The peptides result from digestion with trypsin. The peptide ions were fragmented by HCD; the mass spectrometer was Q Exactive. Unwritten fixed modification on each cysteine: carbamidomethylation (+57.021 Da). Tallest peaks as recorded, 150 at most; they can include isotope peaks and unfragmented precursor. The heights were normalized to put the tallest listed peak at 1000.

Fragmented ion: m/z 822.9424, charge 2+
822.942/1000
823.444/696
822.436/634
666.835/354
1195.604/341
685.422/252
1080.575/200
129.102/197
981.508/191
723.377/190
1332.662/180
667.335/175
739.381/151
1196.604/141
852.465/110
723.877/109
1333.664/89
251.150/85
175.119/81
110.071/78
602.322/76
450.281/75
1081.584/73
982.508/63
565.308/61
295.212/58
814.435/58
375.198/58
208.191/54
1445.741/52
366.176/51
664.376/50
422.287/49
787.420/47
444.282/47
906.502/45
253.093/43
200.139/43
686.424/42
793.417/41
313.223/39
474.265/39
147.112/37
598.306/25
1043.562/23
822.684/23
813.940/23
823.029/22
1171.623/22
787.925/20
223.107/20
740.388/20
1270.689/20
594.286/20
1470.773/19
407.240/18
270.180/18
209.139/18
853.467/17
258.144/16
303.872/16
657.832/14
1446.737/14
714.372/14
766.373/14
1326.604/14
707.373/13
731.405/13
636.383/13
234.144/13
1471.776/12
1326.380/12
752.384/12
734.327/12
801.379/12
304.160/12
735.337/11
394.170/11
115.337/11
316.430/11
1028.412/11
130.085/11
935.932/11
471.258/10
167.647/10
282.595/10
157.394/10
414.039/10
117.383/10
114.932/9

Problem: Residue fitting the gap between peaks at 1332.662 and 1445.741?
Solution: The residue matching the gap of 113.079 is leucine or isoleucine (L/I), residue mass 113.084.

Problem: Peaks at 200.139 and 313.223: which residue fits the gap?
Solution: Gap: 113.084 | Match: leucine or isoleucine (L/I) | Residue mass: 113.084

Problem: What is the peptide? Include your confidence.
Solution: AKLHDVELHQVAER
Reliability: 99%

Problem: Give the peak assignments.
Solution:
110.071 → imm. H
175.119 → y1
200.139 → b2
251.150 → internal LH
253.093 → internal HD
295.212 → b3-H2O
304.160 → y2
313.223 → b3
366.176 → internal LHD
375.198 → y3
422.287 → a4
450.281 → b4
474.265 → y4
565.308 → b5
598.306 → y10 2+
602.322 → y5
636.383 → a6
657.832 → y11-H2O 2+
664.376 → b6
666.835 → y11 2+
667.335 → y11 2+ 13C
714.372 → y12-H2O 2+
723.377 → y12 2+
723.877 → y12 2+ 13C
739.381 → y6
740.388 → y6 13C
787.420 → y13 2+
787.925 → y13 2+ 13C
793.417 → b7
813.940 → p-H2O 2+
814.435 → p-NH3 2+
822.942 → p 2+
823.444 → p 2+ 13C
852.465 → y7
853.467 → y7 13C
906.502 → b8
981.508 → y8
982.508 → y8 13C
1043.562 → b9
1080.575 → y9
1081.584 → y9 13C
1171.623 → b10
1195.604 → y10
1196.604 → y10 13C
1270.689 → b11
1332.662 → y11
1333.664 → y11 13C
1445.741 → y12
1446.737 → y12 13C
1470.773 → b13
1471.776 → b13 13C

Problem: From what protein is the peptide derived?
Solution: Guanine nucleotide-binding protein subunit beta-5 (GNB5, O14775), residues 73 to 86.

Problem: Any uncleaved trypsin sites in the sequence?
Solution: Yes, 1: after K2.

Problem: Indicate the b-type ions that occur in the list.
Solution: b2, b3, b4, b5, b6, b7, b8, b9, b10, b11 and b13.